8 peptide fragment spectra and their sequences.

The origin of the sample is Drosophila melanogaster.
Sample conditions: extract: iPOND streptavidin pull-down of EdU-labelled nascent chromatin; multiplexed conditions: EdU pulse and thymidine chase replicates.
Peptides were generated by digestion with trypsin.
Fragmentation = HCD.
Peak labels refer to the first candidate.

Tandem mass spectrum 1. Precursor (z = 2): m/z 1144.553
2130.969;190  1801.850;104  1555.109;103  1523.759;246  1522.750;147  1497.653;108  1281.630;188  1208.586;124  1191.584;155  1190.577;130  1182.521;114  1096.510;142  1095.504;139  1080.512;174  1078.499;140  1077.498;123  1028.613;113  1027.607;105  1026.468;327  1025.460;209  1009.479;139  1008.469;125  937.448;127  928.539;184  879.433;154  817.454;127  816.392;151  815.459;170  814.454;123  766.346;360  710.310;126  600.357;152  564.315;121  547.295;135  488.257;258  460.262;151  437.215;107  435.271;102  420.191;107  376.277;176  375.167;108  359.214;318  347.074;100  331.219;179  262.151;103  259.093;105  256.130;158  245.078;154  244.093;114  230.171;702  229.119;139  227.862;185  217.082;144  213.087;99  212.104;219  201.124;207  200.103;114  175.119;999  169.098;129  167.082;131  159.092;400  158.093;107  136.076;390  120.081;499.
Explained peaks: 175.119 y1; 437.215 y3; 710.310 y6; 1080.512 y9; 1522.750 y13; 359.214 b1; 488.257 b2; 766.346 b4; 879.433 b5; 1008.469 b6; 1095.504 b7; 1208.586 b8; 158.093 y1-NH3; 420.191 y3-NH3; 1077.498 b7-H2O; 1190.577 b8-H2O; 331.219 a1; 460.262 a2; 201.124 int. SL; 217.082 int. ES; 229.119 int. DL; 120.081 imm F; 136.076 imm Y; 159.092 imm W; 230.171 intact tag; 1009.479 b6 13C; 1078.499 b7-H2O 13C; 1096.510 b7 13C; 1191.584 b8-H2O 13C; 1523.759 y13 13C
Possible peptides:
#1 [TMT6plex]-EEYDLESLWAIGSEFDR, very strong
Molecular formula: C100[13C]4H151N22[15N]O35
Bonds covered: 10 of 16
Residues whose order the peaks leave open: Y3-D4, W9-I11, G12-E14, F15-D16

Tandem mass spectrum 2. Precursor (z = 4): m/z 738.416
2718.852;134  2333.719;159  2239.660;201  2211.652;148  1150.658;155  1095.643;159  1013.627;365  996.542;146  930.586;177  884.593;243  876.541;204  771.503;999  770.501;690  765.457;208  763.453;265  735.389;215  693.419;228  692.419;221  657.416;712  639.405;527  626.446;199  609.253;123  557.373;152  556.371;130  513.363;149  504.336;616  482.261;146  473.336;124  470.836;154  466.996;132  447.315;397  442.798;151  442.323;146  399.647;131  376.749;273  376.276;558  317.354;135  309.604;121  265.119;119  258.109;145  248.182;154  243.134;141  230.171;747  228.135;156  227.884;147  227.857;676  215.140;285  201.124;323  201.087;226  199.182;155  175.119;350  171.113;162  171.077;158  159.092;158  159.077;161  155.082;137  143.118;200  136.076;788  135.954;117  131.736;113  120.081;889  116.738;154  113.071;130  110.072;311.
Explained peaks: 376.276 y1; 447.315 y2; 504.336 y3; 692.419 y5; 763.453 y6; 876.541 y7; 556.371 b4; 657.416 b5; 770.501 b6; 639.405 b5-H2O; 258.109 int. AEG; 136.076 imm Y; 230.171 intact tag
Possible peptides:
#1 [TMT6plex]-GVGLTLIEVAEGYTVDDIIASTGAK[TMT6plex], strong
Molecular formula: C126[13C]8H222N28[15N]2O43
Bonds covered: 9 of 24
Residues whose order the peaks leave open: G1-L4, I7-I18, S21-T22

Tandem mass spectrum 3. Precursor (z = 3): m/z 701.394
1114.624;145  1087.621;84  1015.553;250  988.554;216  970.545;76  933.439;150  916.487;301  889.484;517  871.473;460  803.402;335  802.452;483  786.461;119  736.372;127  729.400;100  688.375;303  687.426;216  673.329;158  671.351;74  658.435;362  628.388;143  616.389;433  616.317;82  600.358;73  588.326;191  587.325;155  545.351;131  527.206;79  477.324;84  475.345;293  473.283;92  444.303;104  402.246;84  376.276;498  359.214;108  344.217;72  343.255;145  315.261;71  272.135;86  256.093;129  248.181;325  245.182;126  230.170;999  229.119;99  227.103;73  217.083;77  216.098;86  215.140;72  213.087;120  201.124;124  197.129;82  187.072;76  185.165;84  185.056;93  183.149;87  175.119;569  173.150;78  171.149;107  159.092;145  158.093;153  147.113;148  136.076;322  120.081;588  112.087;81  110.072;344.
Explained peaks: 175.119 y1; 402.246 y3; 473.283 y4; 688.375 y6; 803.402 y7; 916.487 y8; 1015.553 y9; 1114.624 y10; 343.255 b1; 444.303 b2; 545.351 b3; 616.389 b4; 687.426 b5; 802.452 b6; 889.484 b7; 988.554 b8; 1087.621 b9; 158.093 y1-NH3; 272.135 y2-NH3; 671.351 y6-NH3; 871.473 b7-H2O; 970.545 b8-H2O; 315.261 a1; 187.072 int. AD; 201.124 int. LD-CO; 216.098 int. NT; 229.119 int. LD; 112.087 imm R-NH3; 230.170 intact tag
Possible peptides:
#1 [TMT6plex]-LTTAADSVVVLDNTALNR, very strong
Molecular formula: C87[13C]4H157N24[15N]O31
Bonds covered: 15 of 17
Residues whose order the peaks leave open: N13-T14, L16-N17

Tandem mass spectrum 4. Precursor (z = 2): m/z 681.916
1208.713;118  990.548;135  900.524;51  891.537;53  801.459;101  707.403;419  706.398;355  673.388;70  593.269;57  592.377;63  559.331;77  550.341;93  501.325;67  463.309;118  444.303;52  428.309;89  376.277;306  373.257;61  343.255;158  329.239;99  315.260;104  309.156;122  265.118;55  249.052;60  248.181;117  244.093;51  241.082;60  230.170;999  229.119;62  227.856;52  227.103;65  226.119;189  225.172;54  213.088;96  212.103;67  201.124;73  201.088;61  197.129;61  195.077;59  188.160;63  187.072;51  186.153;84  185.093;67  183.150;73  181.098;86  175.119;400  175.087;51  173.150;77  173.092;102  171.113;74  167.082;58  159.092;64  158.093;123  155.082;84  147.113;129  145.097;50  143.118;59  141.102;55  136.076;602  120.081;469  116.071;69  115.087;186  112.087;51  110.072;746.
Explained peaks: 376.277 y1; 463.309 y2; 891.537 y6; 343.255 b1; 559.331 b3; 801.459 b5; 900.524 b6; 315.260 a1; 444.303 a2; 230.170 intact tag
Possible peptides:
#1 [TMT6plex]-LESLEVSK[TMT6plex], strong
Molecular formula: C55[13C]8H109N11[15N]2O19
Bonds covered: 6 of 7
Residues whose order the peaks leave open: L4-E5

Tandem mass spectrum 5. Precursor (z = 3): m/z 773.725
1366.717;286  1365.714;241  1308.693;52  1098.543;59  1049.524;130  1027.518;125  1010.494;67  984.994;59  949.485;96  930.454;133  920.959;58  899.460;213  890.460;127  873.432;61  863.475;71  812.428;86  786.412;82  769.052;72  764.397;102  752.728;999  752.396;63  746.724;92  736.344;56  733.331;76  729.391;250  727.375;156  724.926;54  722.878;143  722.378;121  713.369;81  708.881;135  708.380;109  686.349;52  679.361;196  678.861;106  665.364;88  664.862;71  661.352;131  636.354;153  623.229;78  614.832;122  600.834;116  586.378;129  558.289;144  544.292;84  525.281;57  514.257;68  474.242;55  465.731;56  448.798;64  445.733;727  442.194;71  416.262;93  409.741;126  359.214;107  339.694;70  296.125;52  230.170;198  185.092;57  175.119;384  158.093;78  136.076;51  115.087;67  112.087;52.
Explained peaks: 175.119 y1; 416.262 y3; 729.391 y6; 899.460 y16++; 359.214 b1; 339.694 b3++; 890.460 b5; 445.733 b5++; 474.242 b6++; 558.289 b8++; 614.832 b9++; 678.861 b10++; 722.378 b11++; 158.093 y1-NH3; 812.428 y7-CH4SO; 1027.518 y9-CH4SO; 1308.693 y12-CH4SO; 1365.714 y13-CH4SO; 661.352 b3-NH3; 873.432 b5-NH3; 930.454 b6-NH3; 465.731 b6-NH3++; 514.257 b7-NH3++; 1098.543 b8-NH3; 713.369 b11-H2O++; 752.396 precursor-CH4SO+++; 185.092 int. PS; 442.194 int. PSEQ; 112.087 imm R-NH3; 136.076 imm Y; 230.170 intact tag; 722.878 b11++ 13C; 1366.717 y13-CH4SO 13C
Possible peptides:
#1 [TMT6plex]-EYRPDGPALQSM[Oxidation]PSEQIR, very strong
Molecular formula: C96[13C]4H160N27[15N]O33S
Bonds covered: 12 of 17
Residues whose order the peaks leave open: P4-D5, P7-A8, P13-E15, Q16-I17

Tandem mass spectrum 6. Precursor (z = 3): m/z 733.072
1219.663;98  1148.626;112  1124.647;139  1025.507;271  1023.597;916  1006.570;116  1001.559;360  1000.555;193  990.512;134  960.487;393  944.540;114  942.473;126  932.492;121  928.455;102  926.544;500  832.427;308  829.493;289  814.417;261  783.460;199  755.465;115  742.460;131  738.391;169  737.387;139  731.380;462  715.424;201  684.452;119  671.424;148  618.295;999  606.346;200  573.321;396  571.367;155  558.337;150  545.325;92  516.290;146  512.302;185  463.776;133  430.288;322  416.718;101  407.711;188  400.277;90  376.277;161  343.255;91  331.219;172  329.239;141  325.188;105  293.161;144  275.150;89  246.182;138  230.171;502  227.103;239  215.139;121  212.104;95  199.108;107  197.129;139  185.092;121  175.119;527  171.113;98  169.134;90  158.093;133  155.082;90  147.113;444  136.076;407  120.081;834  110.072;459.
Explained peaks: 175.119 y1; 558.337 y5; 671.424 y6; 742.460 y7; 829.493 y8; 926.544 y9; 463.776 y9++; 1023.597 y10; 512.302 y10++; 1124.647 y11; 618.295 b4; 731.380 b5; 832.427 b6; 960.487 b7; 158.093 y1-NH3; 1006.570 y10-NH3; 932.492 y18-NH3++; 814.417 b6-H2O; 942.473 b7-H2O; 171.113 int. LG; 185.092 int. PS; 197.129 int. LT-H2O; 199.108 int. TP; 215.139 int. LT; 230.171 intact tag
Possible peptides:
#1 [TMT6plex]-SEGDLTQITPPSALGVQVR, very strong
Molecular formula: C92[13C]4H162N25[15N]O32
Bonds covered: 12 of 18
Residues whose order the peaks leave open: S1-D4, G15-V18

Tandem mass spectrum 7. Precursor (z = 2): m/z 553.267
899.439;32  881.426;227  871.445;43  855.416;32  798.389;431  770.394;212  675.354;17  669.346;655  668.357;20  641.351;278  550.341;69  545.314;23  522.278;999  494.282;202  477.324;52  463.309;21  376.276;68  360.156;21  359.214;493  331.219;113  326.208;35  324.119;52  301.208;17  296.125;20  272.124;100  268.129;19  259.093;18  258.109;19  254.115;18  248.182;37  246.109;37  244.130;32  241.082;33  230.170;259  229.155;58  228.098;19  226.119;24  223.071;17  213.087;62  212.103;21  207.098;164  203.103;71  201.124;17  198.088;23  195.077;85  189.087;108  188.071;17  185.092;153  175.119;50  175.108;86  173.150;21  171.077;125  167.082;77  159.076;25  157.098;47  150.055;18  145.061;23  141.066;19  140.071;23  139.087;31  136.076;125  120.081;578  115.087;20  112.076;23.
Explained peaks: 207.098 y2; 359.214 b1; 522.278 b2; 669.346 b3; 798.389 b4; 899.439 b5; 189.087 y2-H2O; 881.426 b5-H2O; 331.219 a1; 494.282 a2; 641.351 a3; 770.394 a4; 871.445 a5; 175.108 int. TT-CO; 185.092 int. TT-H2O; 203.103 int. TT; 120.081 imm F; 136.076 imm Y; 230.170 intact tag
Possible peptides:
#1 [TMT6plex]-EYFETTS, strong
Molecular formula: C47[13C]4H73N8[15N]O18
Bonds covered: 5 of 6
Residues whose order the peaks leave open: T6-S7

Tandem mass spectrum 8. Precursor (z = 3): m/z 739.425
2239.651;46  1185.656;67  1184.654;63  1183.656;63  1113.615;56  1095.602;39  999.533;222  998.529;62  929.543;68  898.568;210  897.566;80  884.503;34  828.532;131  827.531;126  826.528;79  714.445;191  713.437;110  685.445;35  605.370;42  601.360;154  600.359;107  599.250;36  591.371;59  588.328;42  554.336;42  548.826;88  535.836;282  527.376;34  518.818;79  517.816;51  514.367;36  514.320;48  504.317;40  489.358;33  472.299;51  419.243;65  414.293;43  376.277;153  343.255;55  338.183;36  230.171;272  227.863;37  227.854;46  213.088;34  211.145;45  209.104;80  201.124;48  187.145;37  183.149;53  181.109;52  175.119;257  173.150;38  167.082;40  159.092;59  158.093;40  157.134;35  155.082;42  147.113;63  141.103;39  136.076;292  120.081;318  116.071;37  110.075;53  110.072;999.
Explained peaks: 175.119 y1; 998.529 y8; 343.255 b1; 472.299 b2; 600.359 b3; 713.437 b4; 826.528 b5; 897.566 b6; 517.816 b7++; 158.093 y1-NH3; 601.360 b9-NH3++; 685.445 a4; 419.243 int. HALP; 110.072 imm H; 230.171 intact tag
Possible peptides:
#1 [TMT6plex]-LEQLLAHALPENQEIIR, very strong
Molecular formula: C96[13C]4H167N26[15N]O29
Bonds covered: 9 of 16
Residues whose order the peaks leave open: A8-L9, P10-I16